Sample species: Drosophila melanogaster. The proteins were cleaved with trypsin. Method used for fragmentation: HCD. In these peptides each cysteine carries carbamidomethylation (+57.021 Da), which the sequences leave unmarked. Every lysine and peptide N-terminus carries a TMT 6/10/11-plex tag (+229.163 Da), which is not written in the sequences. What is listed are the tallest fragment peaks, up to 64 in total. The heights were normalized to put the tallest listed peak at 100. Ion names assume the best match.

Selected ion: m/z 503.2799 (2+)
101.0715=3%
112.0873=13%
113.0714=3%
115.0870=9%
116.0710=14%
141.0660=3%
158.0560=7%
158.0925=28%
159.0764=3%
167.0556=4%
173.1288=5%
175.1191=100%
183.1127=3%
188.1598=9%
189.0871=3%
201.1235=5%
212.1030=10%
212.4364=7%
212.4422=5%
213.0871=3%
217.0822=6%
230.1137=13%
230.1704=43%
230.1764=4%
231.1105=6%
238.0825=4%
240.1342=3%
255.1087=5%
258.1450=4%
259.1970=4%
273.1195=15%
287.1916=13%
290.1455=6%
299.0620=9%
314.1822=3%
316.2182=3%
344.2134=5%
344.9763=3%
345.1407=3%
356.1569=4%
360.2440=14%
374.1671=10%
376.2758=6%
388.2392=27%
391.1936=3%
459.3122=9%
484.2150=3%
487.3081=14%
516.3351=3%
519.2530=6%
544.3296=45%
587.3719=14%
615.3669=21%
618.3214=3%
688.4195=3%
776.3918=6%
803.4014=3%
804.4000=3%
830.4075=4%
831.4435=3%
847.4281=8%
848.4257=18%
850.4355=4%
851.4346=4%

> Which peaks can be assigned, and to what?
175.1191 (y1 +R), 290.1455 (y2 +D), 391.1936 (y3 +T), 519.2530 (y5 +GA), 618.3214 (y6 +V), 287.1916 (b1 +G), 388.2392 (b2 +T), 487.3081 (b3 +V), 544.3296 (b4 +G), 615.3669 (b5 +A), 831.4435 (b7 +TD), 158.0925 (y1-NH3), 273.1195 (y2-NH3), 374.1671 (y3-NH3), 259.1970 (a1), 360.2440 (a2), 459.3122 (a3), 516.3351 (a4), 587.3719 (a5), 173.1288 (int. TV-CO), 183.1127 (int. TV-H2O), 189.0871 (int. TD-CO), 201.1235 (int. TV), 212.1030 (int. GAT-H2O), 217.0822 (int. TD), 230.1137 (int. GAT), 240.1342 (int. TVG-H2O), 258.1450 (int. TVG), 345.1407 (int. GATD), 112.0873 (imm R-NH3), 230.1704 (whole tag)

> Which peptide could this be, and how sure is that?
GTVGATDR
How sure: 0.99

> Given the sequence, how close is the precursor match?
Against the calculated m/z of 503.2800, the error is -0.1 ppm.

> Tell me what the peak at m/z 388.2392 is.
The identity of the m/z 388.2392 peak is b2: the first 2 residues (GT), charge 1+.

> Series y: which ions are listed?
y1, y2, y3, y5 and y6.